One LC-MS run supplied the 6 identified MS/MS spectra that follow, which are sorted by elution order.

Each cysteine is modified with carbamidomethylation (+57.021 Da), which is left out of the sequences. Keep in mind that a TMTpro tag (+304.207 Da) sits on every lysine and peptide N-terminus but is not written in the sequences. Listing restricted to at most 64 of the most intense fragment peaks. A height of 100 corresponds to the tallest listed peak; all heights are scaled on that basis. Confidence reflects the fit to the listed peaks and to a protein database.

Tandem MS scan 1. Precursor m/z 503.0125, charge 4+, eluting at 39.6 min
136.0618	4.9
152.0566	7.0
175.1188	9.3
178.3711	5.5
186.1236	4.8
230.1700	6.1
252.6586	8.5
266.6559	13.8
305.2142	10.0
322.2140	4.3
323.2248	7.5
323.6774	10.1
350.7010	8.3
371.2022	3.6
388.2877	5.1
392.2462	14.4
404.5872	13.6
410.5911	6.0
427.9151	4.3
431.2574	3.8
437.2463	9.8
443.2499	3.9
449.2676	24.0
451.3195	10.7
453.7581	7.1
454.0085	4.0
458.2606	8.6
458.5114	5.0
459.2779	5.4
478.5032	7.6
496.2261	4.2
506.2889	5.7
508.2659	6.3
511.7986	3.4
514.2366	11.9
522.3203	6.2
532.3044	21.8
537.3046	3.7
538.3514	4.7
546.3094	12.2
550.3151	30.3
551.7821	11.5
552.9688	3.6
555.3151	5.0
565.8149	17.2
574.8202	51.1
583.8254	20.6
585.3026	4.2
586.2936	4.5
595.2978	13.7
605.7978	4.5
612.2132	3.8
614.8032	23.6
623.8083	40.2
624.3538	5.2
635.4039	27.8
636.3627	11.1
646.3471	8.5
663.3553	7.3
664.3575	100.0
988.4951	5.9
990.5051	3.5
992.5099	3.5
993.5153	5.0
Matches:
  SGTNVGSSGRS[Phospho]PSK (0.95)
Neutral mass: 2008.021 Da
Ion assignments: b4 at 664.36; y9-H3PO4^2 at 574.82; y9^2 at 623.81; b3 at 550.32; y3 at 635.40; b2 at 449.27; y9-H2O^2 at 614.80; b3-H2O at 532.30; b1 at 392.25; y8^2 at 595.30; y8-H3PO4^2 at 546.31; y7^2 at 551.78; a4 at 636.36; y1 at 451.32; whole tag at 305.21; b4-H2O at 646.35; y6^2 at 508.27; a3 at 522.32; y6-H3PO4^2 at 459.28; y10-H3PO4^2 at 624.35; y2 at 538.35; y8-H2O^2 at 586.29; b2-H2O at 431.26

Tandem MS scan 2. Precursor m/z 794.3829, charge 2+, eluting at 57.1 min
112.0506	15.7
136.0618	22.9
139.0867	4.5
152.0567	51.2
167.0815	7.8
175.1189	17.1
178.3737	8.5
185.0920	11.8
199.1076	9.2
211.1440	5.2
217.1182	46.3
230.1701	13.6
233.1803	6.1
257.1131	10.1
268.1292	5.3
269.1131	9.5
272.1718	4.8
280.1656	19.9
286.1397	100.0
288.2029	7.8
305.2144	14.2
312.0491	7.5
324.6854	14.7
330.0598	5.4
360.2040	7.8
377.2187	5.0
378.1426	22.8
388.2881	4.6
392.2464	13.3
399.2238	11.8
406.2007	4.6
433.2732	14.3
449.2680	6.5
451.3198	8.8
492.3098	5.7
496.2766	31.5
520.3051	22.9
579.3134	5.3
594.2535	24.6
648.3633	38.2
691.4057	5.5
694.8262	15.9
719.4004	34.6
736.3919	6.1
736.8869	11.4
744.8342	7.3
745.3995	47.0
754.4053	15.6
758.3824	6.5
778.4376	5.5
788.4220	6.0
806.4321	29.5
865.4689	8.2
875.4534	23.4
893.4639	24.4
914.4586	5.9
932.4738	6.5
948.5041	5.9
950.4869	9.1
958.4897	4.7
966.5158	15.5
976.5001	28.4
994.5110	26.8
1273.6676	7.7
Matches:
  SGAQASSTPLS[Phospho]PT (0.99)
Neutral mass: 1586.751 Da
Ion assignments: y3-H3PO4 at 286.14; parent-H3PO4^2 at 745.40; y2 at 217.12; b4 at 648.36; b5 at 719.40; y5-H3PO4 at 496.28; b6 at 806.43; b8-H2O at 976.50; b8 at 994.51; y5 at 594.25; b7 at 893.46; b7-H2O at 875.45; b3 at 520.31; int(PLS[Phospho]) at 378.14; a8 at 966.52; whole tag at 305.21; b1 at 392.25; y4-H3PO4 at 399.22; y2-H2O at 199.11; a7 at 865.47; b11-H3PO4 at 1273.67; b2 at 449.27; b6-H2O at 788.42; a3 at 492.31; a5 at 691.41; a6 at 778.44; int(PL) at 211.14

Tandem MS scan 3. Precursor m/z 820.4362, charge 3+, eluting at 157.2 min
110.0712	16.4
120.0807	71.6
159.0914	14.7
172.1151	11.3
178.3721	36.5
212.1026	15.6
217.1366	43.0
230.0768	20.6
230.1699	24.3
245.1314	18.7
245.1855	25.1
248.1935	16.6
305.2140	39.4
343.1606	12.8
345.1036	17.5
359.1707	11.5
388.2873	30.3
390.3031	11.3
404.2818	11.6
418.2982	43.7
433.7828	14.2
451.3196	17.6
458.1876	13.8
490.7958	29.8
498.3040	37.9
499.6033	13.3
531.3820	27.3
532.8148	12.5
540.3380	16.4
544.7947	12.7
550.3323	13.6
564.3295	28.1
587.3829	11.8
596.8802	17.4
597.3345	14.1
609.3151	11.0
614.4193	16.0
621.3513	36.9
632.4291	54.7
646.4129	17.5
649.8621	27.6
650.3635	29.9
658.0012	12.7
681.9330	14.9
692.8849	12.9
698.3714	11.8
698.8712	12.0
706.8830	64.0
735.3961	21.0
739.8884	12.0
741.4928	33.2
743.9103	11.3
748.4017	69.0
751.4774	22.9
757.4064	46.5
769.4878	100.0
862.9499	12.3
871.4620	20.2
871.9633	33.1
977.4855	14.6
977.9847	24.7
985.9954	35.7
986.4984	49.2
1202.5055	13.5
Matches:
  IITHPNFNGNTLDNDIMLI (0.99)
Neutral mass: 2458.287 Da
Ion assignments: b4 at 769.49; imm F at 120.08; b11-H2O^2 at 748.40; b10^2 at 706.88; b3 at 632.43; b15^2 iso1 at 986.50; b11^2 at 757.41; b1 at 418.30; int(IM-CO) at 217.14; whole tag at 305.21; b8^2 at 621.35; b15^2 at 986.00; a4 at 741.49; b13^2 iso1 at 871.96; b9^2 iso1 at 650.36; b6^2 at 490.80; b7^2 at 564.33; b9^2 at 649.86; b2 at 531.38; y2 at 245.19; b15-NH3^2 iso1 at 977.98; b4-H2O at 751.48; int(DN) at 230.08; b13^2 at 871.46; int(IM) at 245.13; int(DND) at 345.10; imm H at 110.07; b3-H2O at 614.42; int(PN) at 212.10; b15-NH3^2 at 977.49; int(LDND) at 458.19; int(LDN) at 343.16; b13-NH3^2 at 862.95; b10-NH3^2 iso1 at 698.87; b10-NH3^2 at 698.37; int(PNF) at 359.17; a1 at 390.30

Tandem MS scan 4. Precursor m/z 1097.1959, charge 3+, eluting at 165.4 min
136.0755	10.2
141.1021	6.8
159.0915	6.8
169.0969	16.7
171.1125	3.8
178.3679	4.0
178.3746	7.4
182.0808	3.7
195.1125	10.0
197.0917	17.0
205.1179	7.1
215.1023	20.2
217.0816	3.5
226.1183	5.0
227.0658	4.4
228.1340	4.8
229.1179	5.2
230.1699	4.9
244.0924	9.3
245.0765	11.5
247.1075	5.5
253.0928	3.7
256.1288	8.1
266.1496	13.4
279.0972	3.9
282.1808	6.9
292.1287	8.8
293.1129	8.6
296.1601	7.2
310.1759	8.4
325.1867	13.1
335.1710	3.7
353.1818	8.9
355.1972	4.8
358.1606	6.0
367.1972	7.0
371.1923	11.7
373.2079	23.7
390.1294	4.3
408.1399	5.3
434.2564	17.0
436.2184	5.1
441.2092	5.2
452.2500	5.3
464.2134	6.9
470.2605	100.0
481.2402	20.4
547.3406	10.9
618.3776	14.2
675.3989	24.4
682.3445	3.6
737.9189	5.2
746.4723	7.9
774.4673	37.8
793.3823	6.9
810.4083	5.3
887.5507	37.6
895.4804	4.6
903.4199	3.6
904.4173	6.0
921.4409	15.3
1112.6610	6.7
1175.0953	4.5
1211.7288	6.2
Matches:
  ELAGVLPQVHGS[Phospho]WESLNEDWSTPPASV (0.95)
Neutral mass: 3288.566 Da
Ion assignments: y5 at 470.26; b5 at 774.47; b6 at 887.55; b4 at 675.40; y4 at 373.21; b1 at 434.26; int(PA) at 169.10; b3 at 618.38; int(PPA) at 266.15; int(PQV) at 325.19; int(ED) at 245.08; b2 at 547.34; int(PP) at 195.11; int(NE) at 244.09; int(PPAS) at 353.18; int(PAS) at 256.13; a5 at 746.47; int(TPP) at 296.16; y2 at 205.12; int(TPPA) at 367.20; imm W at 159.09; int(PA-CO) at 141.10; b8 at 1112.66; b9 at 1211.73; y5-H2O at 452.25; b12-H3PO4^2 at 737.92; int(PQ) at 226.12; int(QV) at 228.13; y4-H2O at 355.20; b14-H3PO4^2 at 895.48; int(ED-H2O) at 227.07; int(ES) at 217.08

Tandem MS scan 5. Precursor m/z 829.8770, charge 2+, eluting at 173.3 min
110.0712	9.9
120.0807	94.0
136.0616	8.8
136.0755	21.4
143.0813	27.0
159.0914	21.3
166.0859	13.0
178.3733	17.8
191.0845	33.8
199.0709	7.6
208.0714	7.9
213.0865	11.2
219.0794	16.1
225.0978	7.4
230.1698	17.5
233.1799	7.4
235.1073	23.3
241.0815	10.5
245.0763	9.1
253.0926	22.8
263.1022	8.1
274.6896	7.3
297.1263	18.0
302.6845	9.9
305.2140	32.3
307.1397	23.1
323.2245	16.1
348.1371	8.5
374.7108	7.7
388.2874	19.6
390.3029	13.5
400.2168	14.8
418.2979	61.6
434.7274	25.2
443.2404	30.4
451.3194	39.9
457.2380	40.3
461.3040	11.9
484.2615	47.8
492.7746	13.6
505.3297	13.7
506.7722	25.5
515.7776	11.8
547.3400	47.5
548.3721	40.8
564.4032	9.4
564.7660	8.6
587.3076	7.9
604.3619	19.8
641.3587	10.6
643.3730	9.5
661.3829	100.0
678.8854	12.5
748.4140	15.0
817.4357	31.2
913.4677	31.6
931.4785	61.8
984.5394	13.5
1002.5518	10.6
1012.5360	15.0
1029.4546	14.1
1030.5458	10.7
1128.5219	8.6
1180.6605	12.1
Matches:
  IEGGSS[Phospho]NVFSMF (0.98)
Neutral mass: 1657.739 Da
Ion assignments: b4 at 661.38; imm F at 120.08; b7-H3PO4 at 931.48; b1 at 418.30; b2 at 547.34; whole tag at 305.21; b6-H3PO4 at 817.44; b3 at 604.36; y2 at 297.13; b5 at 748.41; b7 at 1029.45; a1 at 390.30; y1 at 166.09; b8-H3PO4 at 1030.55; b4-H2O at 643.37; b8 at 1128.52

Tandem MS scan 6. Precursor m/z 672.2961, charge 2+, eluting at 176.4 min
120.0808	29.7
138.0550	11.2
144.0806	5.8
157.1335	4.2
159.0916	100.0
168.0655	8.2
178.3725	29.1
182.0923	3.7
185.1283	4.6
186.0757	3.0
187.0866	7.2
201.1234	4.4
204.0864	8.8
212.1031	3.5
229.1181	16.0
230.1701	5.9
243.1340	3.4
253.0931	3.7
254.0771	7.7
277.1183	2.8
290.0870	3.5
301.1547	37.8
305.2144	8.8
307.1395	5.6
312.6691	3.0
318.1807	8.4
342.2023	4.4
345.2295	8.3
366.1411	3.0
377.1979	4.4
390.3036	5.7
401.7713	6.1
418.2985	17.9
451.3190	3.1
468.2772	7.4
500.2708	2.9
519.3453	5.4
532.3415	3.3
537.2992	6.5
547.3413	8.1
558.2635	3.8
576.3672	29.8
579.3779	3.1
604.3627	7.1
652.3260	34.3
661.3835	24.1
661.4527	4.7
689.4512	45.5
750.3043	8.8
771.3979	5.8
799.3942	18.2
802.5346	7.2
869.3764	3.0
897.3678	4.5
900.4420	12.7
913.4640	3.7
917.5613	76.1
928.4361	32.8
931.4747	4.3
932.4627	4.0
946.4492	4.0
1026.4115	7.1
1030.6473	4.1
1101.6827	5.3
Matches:
  YS[Phospho]DFEWL (0.99)
Neutral mass: 1342.578 Da
Ion assignments: imm W at 159.09; b3-H3PO4 at 652.33; b5-H3PO4 at 928.44; imm F at 120.08; b4-H3PO4 at 799.39; b3 at 750.30; whole tag at 305.21; y2 at 318.18; b1 at 468.28; b5 at 1026.41; b2-H3PO4 at 537.30; b4 at 897.37; a4 at 869.38

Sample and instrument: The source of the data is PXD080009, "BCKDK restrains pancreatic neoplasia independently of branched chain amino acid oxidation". The analysed material came from Mus musculus. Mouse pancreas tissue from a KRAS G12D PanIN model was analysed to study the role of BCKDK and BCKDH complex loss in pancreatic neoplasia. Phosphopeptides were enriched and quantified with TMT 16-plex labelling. Experimental condition: material: pancreas tissue; extract: phosphopeptide enrichment (Fe-NTA). Protease: trypsin. Spectra were acquired by HCD fragmentation; the instrument was Orbitrap Fusion Lumos.